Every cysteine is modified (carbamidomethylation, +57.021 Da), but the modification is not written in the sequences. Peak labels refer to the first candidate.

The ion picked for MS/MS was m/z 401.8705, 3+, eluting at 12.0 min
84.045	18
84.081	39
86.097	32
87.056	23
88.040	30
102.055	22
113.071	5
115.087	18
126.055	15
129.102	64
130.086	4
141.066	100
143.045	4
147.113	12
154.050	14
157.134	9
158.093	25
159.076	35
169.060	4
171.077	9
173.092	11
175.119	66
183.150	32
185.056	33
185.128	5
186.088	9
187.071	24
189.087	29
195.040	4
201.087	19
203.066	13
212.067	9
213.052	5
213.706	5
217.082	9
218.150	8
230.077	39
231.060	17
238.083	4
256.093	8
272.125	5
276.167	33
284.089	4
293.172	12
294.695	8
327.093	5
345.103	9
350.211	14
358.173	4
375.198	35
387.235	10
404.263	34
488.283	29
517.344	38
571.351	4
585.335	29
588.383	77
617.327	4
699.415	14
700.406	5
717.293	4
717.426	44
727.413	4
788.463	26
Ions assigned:
* 84.045 = imm. E-H2O
* 84.081 = imm. K-NH3
* 86.097 = imm. L/I
* 87.056 = imm. N
* 88.040 = imm. D
* 102.055 = imm. E
* 158.093 = y1-NH3
* 159.076 = a2
* 169.060 = b2-H2O
* 175.119 = y1
* 187.071 = b2
* 272.125 = internal AEA
* 276.167 = y2
* 284.089 = b3-H2O
* 294.695 = y5²⁺
* 345.103 = internal DDN
* 350.211 = y6-H2O²⁺
* 387.235 = y3-NH3
* 404.263 = y3
* 517.344 = y4
* 571.351 = y5-NH3
* 588.383 = y5
* 699.415 = y6-H2O
* 700.406 = y6-NH3
* 717.426 = y6
* 788.463 = y7
Hits:
#1 ADDNAEALKTR (99%)
Modifications: none
Chemical formula: C48H82N16O20
Monoisotopic mass: 1202.5891 Da
Error: +0.4 ppm
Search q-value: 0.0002
Observed mass: 1202.590 Da
Residues the ladder does not order: A1-D2, D3-N4

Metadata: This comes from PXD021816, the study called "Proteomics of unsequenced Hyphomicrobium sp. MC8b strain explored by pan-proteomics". Sample origin: Hyphomicrobium sp. MC8b. Differential label-free shotgun proteomics of the unsequenced dichloromethane-degrading bacterium Hyphomicrobium sp. MC8b grown with dichloromethane or methanol as sole carbon source (five biological replicates each in the study), searched against a pan-proteome database of 13 Hyphomicrobium genomes. The aim was to identify proteins needed for dichloromethane degradation, notably the DcmA dehalogenase. The sample: strain: MC8b; material: cells; medium: mineral minimal medium; time: exponential phase; genome: PRJEB40967. The peptides come from proteins digested with trypsin. Mass spectrometer used: Q Exactive HF.